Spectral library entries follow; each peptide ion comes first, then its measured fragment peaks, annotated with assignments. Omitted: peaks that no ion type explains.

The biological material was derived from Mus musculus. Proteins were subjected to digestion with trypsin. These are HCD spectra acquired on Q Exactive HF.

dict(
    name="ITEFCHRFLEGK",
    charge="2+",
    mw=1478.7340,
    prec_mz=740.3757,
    mzs=[102.06,110.07,120.08,129.10,130.09,147.11,187.14,197.13,203.10,204.13,215.14,231.10,315.17,326.17,568.79,624.31,633.30,638.81,667.33,674.83,683.83,731.37,749.43,886.48,989.50,1119.53,1136.57,1147.57,1265.62,1276.61],
    intensities=[0.215,0.465,0.374,0.722,0.275,0.440,0.393,0.341,0.308,0.521,0.226,0.248,0.181,0.255,0.347,0.206,0.247,0.239,0.251,0.199,1.000,0.575,0.222,0.266,0.464,0.211,0.365,0.233,0.405,0.254],
    ann=["imm. E","imm. H","imm. F","y1-H2O","y1-NH3","y1","a2","b2-H2O","int TE-CO","y2","b2","int TE","y3-H2O","b3-H2O","y9++","y10-H2O++","y10++","b10++","b11++","y11-H2O++","y11++","p-H2O++","y6","y7","y8","y9-NH3","y9","b9","y10","b10"]
)
Reliability: confident, 99%